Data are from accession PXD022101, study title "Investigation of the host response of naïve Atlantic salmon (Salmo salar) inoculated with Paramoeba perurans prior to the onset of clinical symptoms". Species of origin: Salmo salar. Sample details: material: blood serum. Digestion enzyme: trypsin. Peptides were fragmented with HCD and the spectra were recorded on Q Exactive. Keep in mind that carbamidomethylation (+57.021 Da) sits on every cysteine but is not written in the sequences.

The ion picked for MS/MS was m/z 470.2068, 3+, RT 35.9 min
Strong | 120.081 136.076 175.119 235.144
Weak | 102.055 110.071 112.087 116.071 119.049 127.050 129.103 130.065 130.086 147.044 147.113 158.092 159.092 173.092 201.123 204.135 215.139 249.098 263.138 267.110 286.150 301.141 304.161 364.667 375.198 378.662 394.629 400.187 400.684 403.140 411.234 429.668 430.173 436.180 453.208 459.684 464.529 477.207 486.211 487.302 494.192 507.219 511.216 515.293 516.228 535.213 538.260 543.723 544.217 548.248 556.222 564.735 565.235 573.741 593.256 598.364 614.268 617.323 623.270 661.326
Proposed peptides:
#1 YVDILNDYAER + a calcium ion in place of two protons (+37.947 Da) (site open): fairly confident
Protein match: Complement C5 isoform X1 (c5, A0A1S3PRG9)
Protein's organism: Salmo salar
Precursor neutral mass: 1407.599 Da
Annotation:
* 102.06 = immonium E
* 112.09 = immonium R-NH3
* 136.08 = immonium Y
* 158.09 = y(1)-NH3
* 175.12 = y(1)
* 235.14 = a(2)
* 263.14 = b(2)
* 286.15 = y(2)-H2O
* 304.16 = y(2)
* 375.20 = y(3)
* 394.63 = y(6)-NH3^2+
* 403.14 = y(6)^2+
* 459.68 = y(7)^2+
* 464.53 = precursor-NH3^3+
* 494.19 = int. ILND[+37.9469]
* 507.22 = y(8)-H2O^2+
* 516.23 = y(8)^2+
* 538.26 = y(4)
* 564.74 = y(9)-H2O^2+
* 573.74 = y(9)^2+
* 614.27 = y(10)-H2O^2+
* 623.27 = y(10)^2+